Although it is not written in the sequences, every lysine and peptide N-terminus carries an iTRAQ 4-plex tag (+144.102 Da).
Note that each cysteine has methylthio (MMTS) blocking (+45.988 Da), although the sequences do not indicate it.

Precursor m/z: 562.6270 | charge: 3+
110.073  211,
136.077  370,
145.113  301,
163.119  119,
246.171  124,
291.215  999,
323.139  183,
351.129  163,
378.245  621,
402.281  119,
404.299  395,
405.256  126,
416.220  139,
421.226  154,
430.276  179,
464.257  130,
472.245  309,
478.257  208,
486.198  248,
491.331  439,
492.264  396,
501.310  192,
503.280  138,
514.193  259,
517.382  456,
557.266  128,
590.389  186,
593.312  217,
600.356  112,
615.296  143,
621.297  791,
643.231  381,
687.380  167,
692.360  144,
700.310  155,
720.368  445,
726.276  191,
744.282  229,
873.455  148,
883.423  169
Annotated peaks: 291.215 is y1 +K; 404.299 is y2 +L; 517.382 is y3 +L; 351.129 is b2 +GC; 514.193 is b3 +Y; 643.231 is b4 +E; 744.282 is b5 +T; 726.276 is b5-H2O; 486.198 is a3; 136.077 is Y immonium
Leading candidate: GCYETPGGTILLK
Confidence in the match: 0.99
Mods: only the fixed ones
Molecular formula: C69[13C]6H124N16[15N]2O21S2
Calculated mass: 1684.8772 Da
Precursor error: -10.7 ppm
Share of listed intensity explained: 35%
Backbone bonds with an ion: 7 of 12
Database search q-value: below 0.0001
Protein match: Argininosuccinate synthase (argG, A0A2W1KJF1)
Location: 271-283
Measured neutral mass: 1684.859 Da
Order not shown by the fragments: G1-C2, P6-I10

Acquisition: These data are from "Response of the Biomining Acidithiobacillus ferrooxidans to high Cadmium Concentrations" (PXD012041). Material from Acidithiobacillus ferrooxidans ATCC 53993 was analysed. Sample details: strain: ATCC 53993; material: cells; itraq mix: control (114), adapted to 100 mM CdSO4 (115), 60 min shock in 75 mM CdSO4 (116). Digestion protease: trypsin. Instrument of acquisition: TripleTOF 5600.